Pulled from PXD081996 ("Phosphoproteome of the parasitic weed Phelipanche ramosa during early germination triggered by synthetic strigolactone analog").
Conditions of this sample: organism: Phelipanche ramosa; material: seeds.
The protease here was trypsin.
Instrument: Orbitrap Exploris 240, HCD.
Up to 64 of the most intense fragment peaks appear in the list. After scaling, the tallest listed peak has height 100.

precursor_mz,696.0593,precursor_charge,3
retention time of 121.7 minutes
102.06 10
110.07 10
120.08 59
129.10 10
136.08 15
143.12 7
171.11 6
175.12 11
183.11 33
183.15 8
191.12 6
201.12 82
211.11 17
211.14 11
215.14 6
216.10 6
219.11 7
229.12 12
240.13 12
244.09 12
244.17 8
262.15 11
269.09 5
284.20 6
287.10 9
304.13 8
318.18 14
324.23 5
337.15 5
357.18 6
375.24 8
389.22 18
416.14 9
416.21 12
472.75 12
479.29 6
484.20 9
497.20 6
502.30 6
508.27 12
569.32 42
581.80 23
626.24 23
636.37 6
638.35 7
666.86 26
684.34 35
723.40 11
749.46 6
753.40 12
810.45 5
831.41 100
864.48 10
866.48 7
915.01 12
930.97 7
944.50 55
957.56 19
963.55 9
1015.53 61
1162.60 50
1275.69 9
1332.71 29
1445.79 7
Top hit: GSIPLLWDQIVDLTYKPK
Probability: 90%
Monoisotopic mass: 2085.1510 Da
Precursor error: +2.4 ppm
Bond coverage: 8 of 17
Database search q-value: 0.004
Residues whose order the peaks leave open: G1-I3, W7-I10, T14-K16, P17-K18
Annotation: y1-18 (129.10); Imm-Y (136.08); b3-18 (240.13); y2 (244.17); y6^2 (375.24); y5 (636.37); y6 (749.46); y12^2 (753.40); y7 (864.48); y14^2 (866.48); y15^2 (915.01); y8 (963.55)